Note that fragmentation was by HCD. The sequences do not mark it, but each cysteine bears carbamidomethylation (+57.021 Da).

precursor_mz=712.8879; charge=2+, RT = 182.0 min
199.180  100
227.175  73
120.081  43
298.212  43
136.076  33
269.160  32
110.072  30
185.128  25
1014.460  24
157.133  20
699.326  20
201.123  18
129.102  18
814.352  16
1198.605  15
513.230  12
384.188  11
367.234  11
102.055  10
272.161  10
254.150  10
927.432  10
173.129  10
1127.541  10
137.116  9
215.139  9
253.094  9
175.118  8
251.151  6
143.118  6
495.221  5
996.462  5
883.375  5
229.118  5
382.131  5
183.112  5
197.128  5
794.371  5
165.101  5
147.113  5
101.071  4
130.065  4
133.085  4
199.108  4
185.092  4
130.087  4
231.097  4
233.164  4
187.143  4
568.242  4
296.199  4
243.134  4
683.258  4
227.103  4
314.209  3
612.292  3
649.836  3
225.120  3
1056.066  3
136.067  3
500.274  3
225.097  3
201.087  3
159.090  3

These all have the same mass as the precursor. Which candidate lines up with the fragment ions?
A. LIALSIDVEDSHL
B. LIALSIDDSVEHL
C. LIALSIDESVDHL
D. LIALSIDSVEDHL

D, peptide LIALSIDSVEDHL.

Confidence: 0.99
Marked peaks: a2 (199.18); b2 (227.18); b3 (298.21); y2 (269.16); immonium H (110.07); int IA (185.13); y9 (1014.46); int IA-CO (157.13); y6 (699.33); int LS (201.12); y7 (814.35); y11 (1198.61); y4 (513.23); y3 (384.19); immonium E (102.06); int ALS (272.16); int ALS-H2O (254.15); y8 (927.43); int LS-CO (173.13); y10 (1127.54); int DH (253.09); y2-H2O (251.15); y4-H2O (495.22); y9-H2O (996.46); int ID (229.12); int EDH (382.13); int LS-H2O (183.11); int LSI (314.21); y5 (612.29); int DH-CO (225.10)